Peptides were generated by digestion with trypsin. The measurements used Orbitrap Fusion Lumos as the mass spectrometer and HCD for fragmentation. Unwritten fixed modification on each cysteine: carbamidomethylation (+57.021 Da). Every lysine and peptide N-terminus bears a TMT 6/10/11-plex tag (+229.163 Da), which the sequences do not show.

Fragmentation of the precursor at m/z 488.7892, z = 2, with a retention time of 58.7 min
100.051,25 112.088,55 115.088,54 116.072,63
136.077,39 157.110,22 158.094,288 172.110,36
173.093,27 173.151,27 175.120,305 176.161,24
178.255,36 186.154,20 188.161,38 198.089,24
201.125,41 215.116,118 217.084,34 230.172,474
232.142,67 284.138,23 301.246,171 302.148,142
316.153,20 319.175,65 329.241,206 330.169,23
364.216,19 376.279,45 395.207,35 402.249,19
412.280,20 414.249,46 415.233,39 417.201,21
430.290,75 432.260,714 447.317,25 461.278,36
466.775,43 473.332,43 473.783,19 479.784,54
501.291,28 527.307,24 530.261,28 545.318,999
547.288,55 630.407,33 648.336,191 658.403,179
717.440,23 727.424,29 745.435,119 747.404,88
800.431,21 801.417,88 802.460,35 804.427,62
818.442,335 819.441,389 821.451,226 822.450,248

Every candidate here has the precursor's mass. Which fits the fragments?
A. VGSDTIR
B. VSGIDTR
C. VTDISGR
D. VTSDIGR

C
Matches among the b and y ions: 4 for A, 4 for B, 12 for C and 8 for D.

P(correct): 0.99
Annotated peaks:
immonium R-NH3	112.088
y1-H2O+	157.110
y1-NH3+	158.094
y1+	175.120
internal IS	201.125
y2-NH3+	215.116
internal TD	217.084
cleaved tag	230.172
y2+	232.142
a1+	301.246
y3-NH3+	302.148
internal DIS	316.153
y3+	319.175
b1+	329.241
internal TDI	330.169
b2-H2O+	412.280
y4-H2O+	414.249
y4-NH3+	415.233
internal TDIS	417.201
b2+	430.290
y4+	432.260
prec-H2O++	479.784
b3-H2O+	527.307
y5-NH3+	530.261
b3+	545.318
y5+	547.288
a4+	630.407
y6+	648.336
b4+	658.403
a5+	717.440
b5-H2O+	727.424
b5+	745.435
b6+	802.460